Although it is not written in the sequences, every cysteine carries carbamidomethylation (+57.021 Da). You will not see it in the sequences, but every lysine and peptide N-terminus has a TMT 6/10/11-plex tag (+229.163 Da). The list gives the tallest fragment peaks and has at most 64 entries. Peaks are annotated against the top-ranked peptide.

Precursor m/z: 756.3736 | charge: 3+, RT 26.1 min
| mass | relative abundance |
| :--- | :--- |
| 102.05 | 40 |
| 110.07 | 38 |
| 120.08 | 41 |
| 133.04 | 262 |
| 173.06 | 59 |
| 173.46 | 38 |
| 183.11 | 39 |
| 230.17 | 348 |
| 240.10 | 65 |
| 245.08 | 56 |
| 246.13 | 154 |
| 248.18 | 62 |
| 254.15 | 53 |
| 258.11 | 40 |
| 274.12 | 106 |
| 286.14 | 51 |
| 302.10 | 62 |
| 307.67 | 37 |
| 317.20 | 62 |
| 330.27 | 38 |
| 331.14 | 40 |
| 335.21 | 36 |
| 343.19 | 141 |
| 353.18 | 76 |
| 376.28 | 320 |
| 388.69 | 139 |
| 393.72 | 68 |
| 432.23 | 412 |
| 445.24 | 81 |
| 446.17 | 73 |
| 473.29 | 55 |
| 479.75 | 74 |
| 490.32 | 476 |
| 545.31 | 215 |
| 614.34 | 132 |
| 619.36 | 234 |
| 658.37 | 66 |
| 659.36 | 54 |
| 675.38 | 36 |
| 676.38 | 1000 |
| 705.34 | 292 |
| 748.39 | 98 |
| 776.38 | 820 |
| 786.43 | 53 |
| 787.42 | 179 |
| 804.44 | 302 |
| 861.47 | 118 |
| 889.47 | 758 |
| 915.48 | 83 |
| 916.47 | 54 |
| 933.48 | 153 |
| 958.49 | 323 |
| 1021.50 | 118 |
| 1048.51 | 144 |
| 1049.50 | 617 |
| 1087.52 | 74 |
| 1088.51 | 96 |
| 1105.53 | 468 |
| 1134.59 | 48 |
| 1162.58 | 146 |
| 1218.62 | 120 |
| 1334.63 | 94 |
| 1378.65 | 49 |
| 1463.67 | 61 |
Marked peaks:
102.05 immonium E
133.04 immonium C(cam)
173.06 internal GD
230.17 whole tag
240.10 internal EQ-H2O
245.08 internal DE
246.13 internal LC-CO
258.11 internal EQ
274.12 internal LC
286.14 internal IGD
302.10 internal GDE
317.20 b1
331.14 internal CIG
376.28 y1
393.72 y5-H2O++
432.23 b2
446.17 internal CIGD
473.29 y2-NH3
490.32 y2
545.31 b3
619.36 y3
658.37 y4-H2O
659.36 y4-NH3
676.38 y4
705.34 b4
748.39 a5
776.38 b5
786.43 y5-H2O
787.42 y5-NH3
804.44 y5
861.47 a6
889.47 b6
915.48 y6-H2O
933.48 y6
1021.50 a7
1048.51 y7
1049.50 b7
1087.52 y8-H2O
1088.51 y8-NH3
1105.53 y8
1134.59 a8
1162.58 b8
1218.62 y9
1334.63 b10
1378.65 y10
1463.67 b11
Proposed peptide: SN[Deamidated]LCALCIGDEQGENK
Reliability: 99%
Theoretical neutral mass: 2266.0975 Da; Intensity explained: 86%; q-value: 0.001; Residues the ladder does not order: none

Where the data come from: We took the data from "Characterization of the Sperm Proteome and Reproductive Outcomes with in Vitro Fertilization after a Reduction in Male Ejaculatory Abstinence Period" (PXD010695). Source organism: Homo sapiens. Recorded for this sample: material: sperm from semen; clinical group: normal. The peptides come from proteins digested with trypsin. Mass spectrometer Orbitrap Fusion, fragmentation HCD.